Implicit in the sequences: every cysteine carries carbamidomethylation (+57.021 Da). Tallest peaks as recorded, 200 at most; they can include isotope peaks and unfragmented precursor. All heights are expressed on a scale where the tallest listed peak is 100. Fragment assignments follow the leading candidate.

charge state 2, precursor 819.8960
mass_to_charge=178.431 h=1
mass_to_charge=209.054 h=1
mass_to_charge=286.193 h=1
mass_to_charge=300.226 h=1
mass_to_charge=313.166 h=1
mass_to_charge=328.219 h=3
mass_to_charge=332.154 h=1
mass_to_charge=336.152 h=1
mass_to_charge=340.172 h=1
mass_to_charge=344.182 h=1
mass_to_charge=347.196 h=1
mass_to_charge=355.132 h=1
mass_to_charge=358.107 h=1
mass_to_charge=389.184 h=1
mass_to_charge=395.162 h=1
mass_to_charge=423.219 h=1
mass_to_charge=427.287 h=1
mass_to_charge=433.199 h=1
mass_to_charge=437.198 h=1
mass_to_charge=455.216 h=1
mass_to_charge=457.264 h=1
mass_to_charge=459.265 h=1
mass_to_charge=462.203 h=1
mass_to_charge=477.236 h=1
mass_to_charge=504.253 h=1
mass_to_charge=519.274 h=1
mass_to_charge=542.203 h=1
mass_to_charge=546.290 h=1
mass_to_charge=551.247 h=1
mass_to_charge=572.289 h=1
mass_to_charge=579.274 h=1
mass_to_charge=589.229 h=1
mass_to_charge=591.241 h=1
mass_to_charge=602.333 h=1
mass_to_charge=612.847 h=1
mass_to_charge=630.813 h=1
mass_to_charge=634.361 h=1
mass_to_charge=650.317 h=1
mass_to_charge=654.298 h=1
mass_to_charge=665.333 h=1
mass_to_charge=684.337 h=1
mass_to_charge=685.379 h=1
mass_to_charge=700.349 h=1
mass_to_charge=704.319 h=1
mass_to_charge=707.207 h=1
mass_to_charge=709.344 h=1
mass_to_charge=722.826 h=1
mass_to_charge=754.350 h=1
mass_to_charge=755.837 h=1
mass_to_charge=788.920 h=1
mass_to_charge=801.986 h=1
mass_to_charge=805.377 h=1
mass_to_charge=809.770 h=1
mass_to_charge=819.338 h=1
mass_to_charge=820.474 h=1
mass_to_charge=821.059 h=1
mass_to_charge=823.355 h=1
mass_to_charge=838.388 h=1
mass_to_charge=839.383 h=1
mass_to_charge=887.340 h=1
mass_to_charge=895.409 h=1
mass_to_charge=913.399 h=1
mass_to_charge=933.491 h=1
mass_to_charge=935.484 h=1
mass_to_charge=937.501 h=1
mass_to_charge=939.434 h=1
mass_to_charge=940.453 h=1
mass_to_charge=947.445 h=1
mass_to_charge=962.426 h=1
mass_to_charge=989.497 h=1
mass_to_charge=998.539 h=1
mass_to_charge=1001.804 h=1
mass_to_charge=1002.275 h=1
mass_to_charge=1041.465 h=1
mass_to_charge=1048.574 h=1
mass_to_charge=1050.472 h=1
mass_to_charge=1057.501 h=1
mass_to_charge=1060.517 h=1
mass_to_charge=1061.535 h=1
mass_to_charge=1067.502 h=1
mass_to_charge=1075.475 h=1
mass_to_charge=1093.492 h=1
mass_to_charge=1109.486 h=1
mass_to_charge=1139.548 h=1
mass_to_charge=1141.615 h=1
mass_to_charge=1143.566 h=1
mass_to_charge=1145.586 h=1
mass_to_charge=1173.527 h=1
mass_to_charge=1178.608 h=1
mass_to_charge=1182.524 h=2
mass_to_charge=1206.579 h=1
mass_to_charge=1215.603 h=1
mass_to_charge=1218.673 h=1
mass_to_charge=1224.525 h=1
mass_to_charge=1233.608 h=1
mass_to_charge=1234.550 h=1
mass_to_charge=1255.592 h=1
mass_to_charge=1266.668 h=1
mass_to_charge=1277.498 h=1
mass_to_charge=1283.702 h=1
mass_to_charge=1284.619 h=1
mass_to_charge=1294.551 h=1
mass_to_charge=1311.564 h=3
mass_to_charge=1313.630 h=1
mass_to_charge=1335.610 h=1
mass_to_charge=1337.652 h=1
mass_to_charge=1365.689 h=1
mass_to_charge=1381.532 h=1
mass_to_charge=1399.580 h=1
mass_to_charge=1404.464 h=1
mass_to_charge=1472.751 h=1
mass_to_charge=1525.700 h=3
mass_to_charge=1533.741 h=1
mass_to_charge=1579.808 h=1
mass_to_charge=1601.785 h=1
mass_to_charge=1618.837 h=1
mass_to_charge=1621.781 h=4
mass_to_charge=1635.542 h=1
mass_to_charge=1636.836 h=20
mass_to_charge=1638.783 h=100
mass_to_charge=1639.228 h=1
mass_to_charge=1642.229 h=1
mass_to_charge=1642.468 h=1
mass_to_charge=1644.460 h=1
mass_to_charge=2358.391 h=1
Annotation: 300.226 [a2]; 328.219 [b2]; 433.199 [y3]; 457.264 [b3]; 546.290 [y4]; 572.289 [b4]; 700.349 [b5]; 709.344 [y5]; 754.350 [y11-H2O²⁺]; 838.388 [y6]; 913.399 [b7-NH3]; 939.434 [y7]; 1050.472 [y8-NH3]; 1067.502 [y8]; 1075.475 [b8-H2O]; 1093.492 [b8]; 1182.524 [y9]; 1206.579 [b9]; 1294.551 [y10-NH3]; 1311.564 [y10]; 1335.610 [b10]; 1525.700 [y11]; 1638.783 [p]
Assignment: LK(+86.04)EDQTEYLEER, probability 40%; or other, probability 60%
Precursor neutral mass: 1637.777 Da

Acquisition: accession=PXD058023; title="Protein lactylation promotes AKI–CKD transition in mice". Source organism: Mus musculus. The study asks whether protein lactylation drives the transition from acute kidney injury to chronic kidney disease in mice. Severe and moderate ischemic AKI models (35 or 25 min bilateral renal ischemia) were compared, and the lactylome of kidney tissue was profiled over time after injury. Experimental condition: material: kidney. Digestion was done with trypsin. Source instrument: timsTOF Pro. Processing: isotope clusters collapsed and converted to charge 1; other peaks left as measured.